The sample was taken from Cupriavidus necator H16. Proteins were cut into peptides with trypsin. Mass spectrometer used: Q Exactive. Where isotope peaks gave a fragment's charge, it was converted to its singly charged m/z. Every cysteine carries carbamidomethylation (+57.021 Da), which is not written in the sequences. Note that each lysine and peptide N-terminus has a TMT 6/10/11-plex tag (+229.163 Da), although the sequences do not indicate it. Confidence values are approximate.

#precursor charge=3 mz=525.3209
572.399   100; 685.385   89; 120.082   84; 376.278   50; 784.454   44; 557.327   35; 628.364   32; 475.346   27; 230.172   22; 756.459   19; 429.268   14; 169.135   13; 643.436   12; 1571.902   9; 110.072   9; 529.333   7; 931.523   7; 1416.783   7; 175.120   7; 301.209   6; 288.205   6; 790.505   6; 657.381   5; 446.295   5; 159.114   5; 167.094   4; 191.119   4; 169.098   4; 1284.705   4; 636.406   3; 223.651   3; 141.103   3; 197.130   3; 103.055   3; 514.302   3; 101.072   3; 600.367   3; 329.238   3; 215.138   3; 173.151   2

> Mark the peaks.
y1 at 376.278 | y2 at 475.346 | y3 at 572.399 | y4 at 643.436 | y5 at 790.505 | b1 at 301.209 | b2 at 429.268 | b3 at 557.327 | b4 at 628.364 | b5 at 685.385 | b6 at 784.454 | b7 at 931.523 | a3 at 529.333 | a4 at 600.367 | a6 at 756.459 | int(AP-CO) at 141.103 | int(AP) at 169.098 | int(PV-CO) at 169.135 | int(PV) at 197.130 | imm Q at 101.072 | imm F at 120.082 | intact tag at 230.172

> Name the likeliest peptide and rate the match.
1. AQQAGVFAPVK: almost certain

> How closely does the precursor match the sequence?
From the calculated m/z, 525.3204, an error of +1.0 ppm follows.

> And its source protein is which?
ABC-type transporter, periplasmic component: FeTfamily (H16_A0759, Q0KDL4), residues 94 to 104.

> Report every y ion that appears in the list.
y1, y2, y3, y4 and y5.

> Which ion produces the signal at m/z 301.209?
You are looking at b1 at m/z 301.209, which corresponds to the first residue (A), charge 1+.